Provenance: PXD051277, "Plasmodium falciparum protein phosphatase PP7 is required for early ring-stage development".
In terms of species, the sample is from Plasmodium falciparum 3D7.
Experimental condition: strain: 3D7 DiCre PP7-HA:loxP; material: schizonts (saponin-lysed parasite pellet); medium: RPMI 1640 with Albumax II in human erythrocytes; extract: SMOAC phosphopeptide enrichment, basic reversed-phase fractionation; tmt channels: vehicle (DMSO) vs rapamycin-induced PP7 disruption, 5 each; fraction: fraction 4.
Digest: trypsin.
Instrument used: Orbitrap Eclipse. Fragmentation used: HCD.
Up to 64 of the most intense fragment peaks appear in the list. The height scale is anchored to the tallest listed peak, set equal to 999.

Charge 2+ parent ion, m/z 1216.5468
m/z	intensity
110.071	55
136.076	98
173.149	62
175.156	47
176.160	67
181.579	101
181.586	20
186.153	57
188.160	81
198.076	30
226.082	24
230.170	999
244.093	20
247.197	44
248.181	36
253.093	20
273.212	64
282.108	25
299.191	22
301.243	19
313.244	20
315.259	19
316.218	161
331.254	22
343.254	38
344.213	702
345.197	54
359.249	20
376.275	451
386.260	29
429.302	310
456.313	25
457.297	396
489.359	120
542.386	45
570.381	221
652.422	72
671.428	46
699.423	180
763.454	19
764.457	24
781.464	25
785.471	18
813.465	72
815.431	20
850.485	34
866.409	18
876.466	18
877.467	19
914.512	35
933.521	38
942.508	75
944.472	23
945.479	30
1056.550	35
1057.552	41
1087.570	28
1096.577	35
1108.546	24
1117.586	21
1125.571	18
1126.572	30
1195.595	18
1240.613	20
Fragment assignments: 376.28 = y1 +K(tmt), 489.36 = y2 +I, 652.42 = y3 +Y, 781.46 = y4 +E, 344.21 = b1 +(tmt)-N, 457.30 = b2 +I, 570.38 = b3 +L, 699.42 = b4 +E, 813.47 = b5 +N, 942.51 = b6 +E, 1056.55 = b7 +N, 359.25 = y1-NH3, 763.45 = y4-H2O, 850.49 = y5-H3PO4, 1125.57 = b8-H3PO4, 316.22 = a1, 429.30 = a2, 542.39 = a3, 671.43 = a4, 785.47 = a5, 914.51 = a6, 226.08 = int(EN-H2O), 244.09 = int(EN), 136.08 = immonium Y, 230.17 = tag ion, 1057.55 = b7 13C
Peptide call: (tmt)-NILENENS(ph)NM(ox)S(ph)EYIK(tmt), near certain
Modified residues: a TMT 6/10/11-plex tag on the N-terminus, phosphorylation on S8, oxidation on M10, phosphorylation on S11 and a TMT 6/10/11-plex tag on K15; Precursor mass error: +0.2 ppm; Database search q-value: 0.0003; Species: Plasmodium falciparum; Residues whose order the peaks leave open: S8-S11